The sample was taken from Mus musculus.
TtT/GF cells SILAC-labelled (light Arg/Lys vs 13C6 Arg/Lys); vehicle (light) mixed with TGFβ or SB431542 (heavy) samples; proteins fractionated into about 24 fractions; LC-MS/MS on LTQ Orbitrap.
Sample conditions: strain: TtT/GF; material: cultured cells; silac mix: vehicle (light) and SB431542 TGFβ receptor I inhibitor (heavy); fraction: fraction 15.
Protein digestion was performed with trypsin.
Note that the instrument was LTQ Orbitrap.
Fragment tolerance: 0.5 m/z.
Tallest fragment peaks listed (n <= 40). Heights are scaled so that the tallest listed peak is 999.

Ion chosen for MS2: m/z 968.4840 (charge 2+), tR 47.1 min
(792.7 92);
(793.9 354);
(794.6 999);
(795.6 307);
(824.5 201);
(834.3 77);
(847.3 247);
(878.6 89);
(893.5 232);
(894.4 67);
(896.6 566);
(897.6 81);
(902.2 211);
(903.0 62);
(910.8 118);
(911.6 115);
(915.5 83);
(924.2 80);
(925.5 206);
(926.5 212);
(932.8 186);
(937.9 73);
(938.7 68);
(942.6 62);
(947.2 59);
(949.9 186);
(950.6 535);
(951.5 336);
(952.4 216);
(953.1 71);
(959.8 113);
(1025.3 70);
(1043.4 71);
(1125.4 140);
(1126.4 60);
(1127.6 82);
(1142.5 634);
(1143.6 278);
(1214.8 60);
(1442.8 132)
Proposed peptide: DQHLNNSSFVPSTSLQR[Label:13C(6)]
How sure: very high
Modified residues: a heavy SILAC label on R17; Molecular formula: C75[13C]6H128N26O29; Intensity explained: 53%; Source protein: Pericentriolar material 1 protein (Pcm1, Q9R0L6); Neutral mass: 1934.953 Da
Assignments:
794.6,y7
893.5,y8
1127.6,y10
1214.8,y11
1442.8,y13
847.3,y15^2
896.6,b8
1043.4,b9
1142.5,b10
1125.4,b10-NH3
878.6,b16^2 or b8-H2O
959.8,precursor-H2O^2
795.6,y7 13C
894.4,y8 13C
897.6,b8 13C
1126.4,b10-NH3 13C
1143.6,b10 13C